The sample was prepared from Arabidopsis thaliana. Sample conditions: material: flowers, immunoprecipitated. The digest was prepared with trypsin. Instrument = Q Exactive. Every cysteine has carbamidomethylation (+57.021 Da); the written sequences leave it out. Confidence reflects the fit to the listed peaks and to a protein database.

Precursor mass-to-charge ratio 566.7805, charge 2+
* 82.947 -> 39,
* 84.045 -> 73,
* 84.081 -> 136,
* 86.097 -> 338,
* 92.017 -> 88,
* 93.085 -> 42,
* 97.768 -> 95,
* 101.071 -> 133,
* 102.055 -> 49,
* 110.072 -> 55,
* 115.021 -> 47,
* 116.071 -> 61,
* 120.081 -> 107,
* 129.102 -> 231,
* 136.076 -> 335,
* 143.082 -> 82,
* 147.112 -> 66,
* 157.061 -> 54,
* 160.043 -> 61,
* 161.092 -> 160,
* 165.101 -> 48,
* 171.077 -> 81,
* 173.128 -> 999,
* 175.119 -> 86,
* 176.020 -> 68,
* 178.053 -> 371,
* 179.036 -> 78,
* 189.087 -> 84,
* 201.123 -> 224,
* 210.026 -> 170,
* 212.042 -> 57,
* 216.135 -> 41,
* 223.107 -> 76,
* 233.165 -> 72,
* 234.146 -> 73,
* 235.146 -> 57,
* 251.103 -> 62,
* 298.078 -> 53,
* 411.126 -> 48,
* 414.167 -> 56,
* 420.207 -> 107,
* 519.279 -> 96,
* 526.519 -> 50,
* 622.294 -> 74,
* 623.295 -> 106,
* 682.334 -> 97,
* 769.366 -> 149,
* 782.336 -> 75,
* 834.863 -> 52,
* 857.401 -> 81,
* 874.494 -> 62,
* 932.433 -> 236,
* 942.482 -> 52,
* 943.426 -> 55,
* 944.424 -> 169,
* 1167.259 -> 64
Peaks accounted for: {"y1 +K": 147.112, "y2 +S": 234.146, "y4 +GE": 420.207, "y5 +V": 519.279, "y6 +Y": 682.334, "y7 +S": 769.366, "y8 +Y": 932.433, "b2 +TV": 201.123, "y1-18": 129.102, "y2-18": 216.135, "a2": 173.128, "internal-YSY": 414.167, "E-18 immonium": 84.045, "K-17 immonium": 84.081, "E immonium": 102.055, "Y immonium": 136.076}
Proposed peptide: TVYSYVGESK
Match probability: 0.99
Competing matches: none
Modifications: none
Chemical formula: C51H77N11O18
Intensity explained: 45%
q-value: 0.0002
Order not fixed by the main ion series: T1-V2, G7-E8